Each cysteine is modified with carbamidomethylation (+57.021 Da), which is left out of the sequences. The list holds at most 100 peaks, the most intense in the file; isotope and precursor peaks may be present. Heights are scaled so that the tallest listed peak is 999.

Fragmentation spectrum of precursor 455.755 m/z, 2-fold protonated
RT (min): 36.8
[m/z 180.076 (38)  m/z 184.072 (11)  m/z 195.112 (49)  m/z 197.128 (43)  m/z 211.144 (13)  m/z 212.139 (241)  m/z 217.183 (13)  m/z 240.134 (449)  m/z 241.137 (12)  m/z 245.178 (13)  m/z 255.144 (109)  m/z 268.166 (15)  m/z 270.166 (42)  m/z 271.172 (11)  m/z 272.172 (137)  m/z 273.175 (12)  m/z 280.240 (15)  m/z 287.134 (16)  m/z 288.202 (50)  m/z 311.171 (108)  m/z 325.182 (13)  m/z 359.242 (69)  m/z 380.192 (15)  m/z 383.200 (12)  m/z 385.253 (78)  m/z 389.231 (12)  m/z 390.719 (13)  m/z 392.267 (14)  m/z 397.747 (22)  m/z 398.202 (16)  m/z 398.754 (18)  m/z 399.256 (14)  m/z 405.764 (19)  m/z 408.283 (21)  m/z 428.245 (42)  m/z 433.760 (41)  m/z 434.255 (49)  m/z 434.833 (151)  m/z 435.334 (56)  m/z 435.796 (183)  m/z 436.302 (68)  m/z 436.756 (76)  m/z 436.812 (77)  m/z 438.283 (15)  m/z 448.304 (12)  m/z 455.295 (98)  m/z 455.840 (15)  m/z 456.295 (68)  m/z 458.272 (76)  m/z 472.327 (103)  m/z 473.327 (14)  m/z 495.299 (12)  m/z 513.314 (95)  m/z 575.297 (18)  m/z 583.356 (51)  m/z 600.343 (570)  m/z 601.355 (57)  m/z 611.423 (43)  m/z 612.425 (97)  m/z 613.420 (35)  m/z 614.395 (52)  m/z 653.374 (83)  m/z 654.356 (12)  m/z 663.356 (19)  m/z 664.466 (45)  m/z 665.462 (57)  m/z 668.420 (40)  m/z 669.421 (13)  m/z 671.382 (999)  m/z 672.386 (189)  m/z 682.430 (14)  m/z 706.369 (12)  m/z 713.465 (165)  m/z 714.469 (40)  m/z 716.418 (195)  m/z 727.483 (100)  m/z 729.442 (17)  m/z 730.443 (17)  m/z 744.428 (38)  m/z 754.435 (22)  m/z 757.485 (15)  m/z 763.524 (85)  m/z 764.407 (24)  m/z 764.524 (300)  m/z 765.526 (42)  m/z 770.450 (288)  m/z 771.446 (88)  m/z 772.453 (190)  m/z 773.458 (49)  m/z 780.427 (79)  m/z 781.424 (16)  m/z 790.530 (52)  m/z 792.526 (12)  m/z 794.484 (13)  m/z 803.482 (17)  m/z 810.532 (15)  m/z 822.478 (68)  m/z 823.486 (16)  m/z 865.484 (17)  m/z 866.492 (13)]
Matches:
1. [Carbamyl]-PVASQLPR	highly likely, 90%
Modifications: carbamylation on the N-terminus
Chemical formula: C39H67N13O12
Matched intensity: 48%
Bonds covered: 6 of 7
Species: Homo sapiens
Order not shown by the fragments: P7-R8
Assignments: 272.17 -> y2 | 385.25 -> y3 | 513.31 -> y4 | 600.34 -> y5 | 671.38 -> y6 | 770.45 -> y7 | 240.13 -> b2 | 311.17 -> b3 | 398.20 -> b4 | 255.14 -> y2-NH3 | 495.30 -> y4-H2O | 653.37 -> y6-H2O | 654.36 -> y6-NH3 | 380.19 -> b4-H2O | 212.14 -> a2 | 211.14 -> internal LP | 287.13 -> internal ASQ | 241.14 -> b2 isotope | 273.18 -> y2 isotope | 672.39 -> y6 isotope | 771.45 -> y7 isotope

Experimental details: Source organism: Homo sapiens. Sample conditions: strain: BT-474; material: cultured breast cancer cells; extract: full proteome, hydrophilic strong anion exchange fractionation; fraction: 1. Protease for the digest: trypsin. Fragmentation by HCD.